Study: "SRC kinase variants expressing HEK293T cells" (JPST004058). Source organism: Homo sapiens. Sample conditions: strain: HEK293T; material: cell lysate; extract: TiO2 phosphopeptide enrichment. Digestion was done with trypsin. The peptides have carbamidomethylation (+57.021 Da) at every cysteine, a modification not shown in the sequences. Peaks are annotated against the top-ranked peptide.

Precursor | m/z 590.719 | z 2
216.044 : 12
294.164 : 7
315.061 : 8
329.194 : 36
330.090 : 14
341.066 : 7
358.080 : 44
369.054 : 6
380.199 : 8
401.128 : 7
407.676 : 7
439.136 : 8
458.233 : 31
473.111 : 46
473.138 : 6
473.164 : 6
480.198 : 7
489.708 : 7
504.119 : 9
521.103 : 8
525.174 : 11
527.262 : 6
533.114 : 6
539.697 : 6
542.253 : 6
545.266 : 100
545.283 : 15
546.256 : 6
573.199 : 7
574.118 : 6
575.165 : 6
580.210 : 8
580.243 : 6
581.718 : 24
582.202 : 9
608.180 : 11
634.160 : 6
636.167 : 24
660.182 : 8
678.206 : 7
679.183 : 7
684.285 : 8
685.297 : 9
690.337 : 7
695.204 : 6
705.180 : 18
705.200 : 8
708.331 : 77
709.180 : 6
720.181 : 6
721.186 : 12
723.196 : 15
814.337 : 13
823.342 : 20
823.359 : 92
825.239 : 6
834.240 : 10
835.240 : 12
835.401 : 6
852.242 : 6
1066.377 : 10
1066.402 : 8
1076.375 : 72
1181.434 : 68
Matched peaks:
329.194: y3 +PGR
458.233: y4 +E
545.266: y5 +S
708.331: y6 +Y
823.359: y7 +D
1066.377: y8 +Y[Phospho]
358.080: b2 +NY[Phospho]
473.111: b3 +D
636.167: b4 +Y
723.196: b5 +S
852.242: b6 +E
527.262: y5-H2O
525.174: y8-NH3++
705.200: b5-H2O
834.240: b6-H2O
330.090: a2
695.204: a5
581.718: p-H2O++
582.202: p-NH3++
What it could be:
1. NY[Phospho]DYSEPGR: secure
Modifications: phosphorylation on Y2 | Formula: C47H66N13O21P | Matched intensity: 53% | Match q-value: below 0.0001 | Organism: Homo sapiens | Precursor neutral mass: 1179.423 Da | Order taken from the database: P7-R9